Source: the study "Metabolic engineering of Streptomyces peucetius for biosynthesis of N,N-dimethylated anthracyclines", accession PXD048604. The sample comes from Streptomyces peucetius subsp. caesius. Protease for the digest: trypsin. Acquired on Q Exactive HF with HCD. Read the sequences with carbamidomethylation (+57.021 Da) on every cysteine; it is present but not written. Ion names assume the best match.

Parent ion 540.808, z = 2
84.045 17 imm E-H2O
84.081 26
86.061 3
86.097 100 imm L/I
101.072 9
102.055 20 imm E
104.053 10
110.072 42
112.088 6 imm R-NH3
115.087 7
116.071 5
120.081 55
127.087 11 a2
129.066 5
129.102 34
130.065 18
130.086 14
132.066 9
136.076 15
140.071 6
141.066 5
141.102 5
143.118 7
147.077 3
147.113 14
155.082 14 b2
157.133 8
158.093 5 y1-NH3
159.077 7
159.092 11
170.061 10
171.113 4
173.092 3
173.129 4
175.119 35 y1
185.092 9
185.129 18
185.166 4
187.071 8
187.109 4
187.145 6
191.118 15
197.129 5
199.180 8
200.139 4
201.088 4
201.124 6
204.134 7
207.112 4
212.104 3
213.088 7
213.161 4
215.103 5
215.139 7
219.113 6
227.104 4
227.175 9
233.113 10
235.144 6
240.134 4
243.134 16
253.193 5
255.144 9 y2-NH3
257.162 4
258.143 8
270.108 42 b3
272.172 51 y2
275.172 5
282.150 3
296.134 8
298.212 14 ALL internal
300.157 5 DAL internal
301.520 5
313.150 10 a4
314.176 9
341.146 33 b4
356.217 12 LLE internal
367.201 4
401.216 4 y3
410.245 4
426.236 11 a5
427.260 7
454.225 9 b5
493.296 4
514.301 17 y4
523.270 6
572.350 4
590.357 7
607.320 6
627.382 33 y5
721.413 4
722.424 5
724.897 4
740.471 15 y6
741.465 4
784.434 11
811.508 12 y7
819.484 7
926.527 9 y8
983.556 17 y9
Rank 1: PGDALLLEPR, 99%
PTMs: none
Formula: C48H81N13O15
Calculated monoisotopic mass: 1079.5975 Da
Backbone bonds with an ion: 9 of 9
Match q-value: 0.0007
Precursor neutral mass: 1079.601 Da
Order not fixed by the main ion series: none